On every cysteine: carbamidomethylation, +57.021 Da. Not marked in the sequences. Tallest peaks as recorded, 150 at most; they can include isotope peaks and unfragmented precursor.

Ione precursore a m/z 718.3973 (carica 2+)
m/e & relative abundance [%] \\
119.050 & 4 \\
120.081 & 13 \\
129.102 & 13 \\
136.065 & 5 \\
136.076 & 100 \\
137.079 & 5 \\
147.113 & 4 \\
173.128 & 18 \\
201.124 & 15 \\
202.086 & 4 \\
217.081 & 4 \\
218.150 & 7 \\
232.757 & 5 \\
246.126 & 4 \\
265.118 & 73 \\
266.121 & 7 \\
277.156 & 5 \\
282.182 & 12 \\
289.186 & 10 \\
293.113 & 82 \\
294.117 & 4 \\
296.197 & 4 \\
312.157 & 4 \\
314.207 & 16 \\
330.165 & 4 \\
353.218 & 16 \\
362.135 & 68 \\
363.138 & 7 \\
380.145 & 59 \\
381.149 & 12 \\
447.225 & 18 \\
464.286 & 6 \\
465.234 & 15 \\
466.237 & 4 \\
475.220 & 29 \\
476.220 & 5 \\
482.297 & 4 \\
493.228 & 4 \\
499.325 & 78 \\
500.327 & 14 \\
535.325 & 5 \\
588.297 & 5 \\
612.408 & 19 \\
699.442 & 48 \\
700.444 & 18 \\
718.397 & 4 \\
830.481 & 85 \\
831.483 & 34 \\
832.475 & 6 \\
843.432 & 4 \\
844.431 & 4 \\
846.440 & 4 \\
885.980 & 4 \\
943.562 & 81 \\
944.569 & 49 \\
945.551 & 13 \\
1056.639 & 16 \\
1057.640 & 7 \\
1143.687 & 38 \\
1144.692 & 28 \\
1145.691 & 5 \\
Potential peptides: {"YESILMSLPLAAK": "99%"}
Modified residues: none
Molecular formula: C66H110N14O19S
Monoisotopic mass: 1434.7792 Da
Precursor error: +0.6 ppm
Protein match: coproporphyrinogen oxidase (NEZAVI_LOCUS11350, A0A9P0MTA7)
Protein's organism: Nezara viridula
Observed mass: 1434.780 Da
Ion assignments: Y immonium (136.076), y8 (830.481), b2 (293.113), y9 (943.562), y5 (499.325), a2 (265.118), b3-H2O (362.135), b3 (380.145), y9 13C (944.569), y7 (699.442), y11 (1143.687), y8 13C (831.483), b4-H2O (475.220), y11 13C (1144.692), y6 (612.408), y7 13C (700.444), PLAA internal (353.218), y10 (1056.639), SIL internal (314.207), y2-NH3 (201.124), a4 (465.234), y5 13C (500.327), y1-H2O (129.102), PLA internal (282.182), b3 13C (381.149), y3 (289.186), b3-H2O 13C (363.138), a2 13C (266.121), y2 (218.150), y10 13C (1057.640), y11 13C2 (1145.691), b4-H2O 13C (476.220), b5-H2O (588.297), Y immonium 13C (137.079), precursor 2+ (718.397), b2 13C (294.117), ESI internal (330.165), y1 (147.113), ES internal (217.081), y5-NH3 (482.297), a4 13C (466.237), b4 (493.228), ESI-H2O internal (312.157), SIL-H2O internal (296.197)

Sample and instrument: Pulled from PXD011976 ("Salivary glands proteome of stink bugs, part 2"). Origin (species): Nezara viridula. Recorded for this sample: material: salivary glands; sex and stage: mature female; extract: soluble protein extract, trypsin digest. The proteins were cleaved with trypsin. Run on Q Exactive Plus.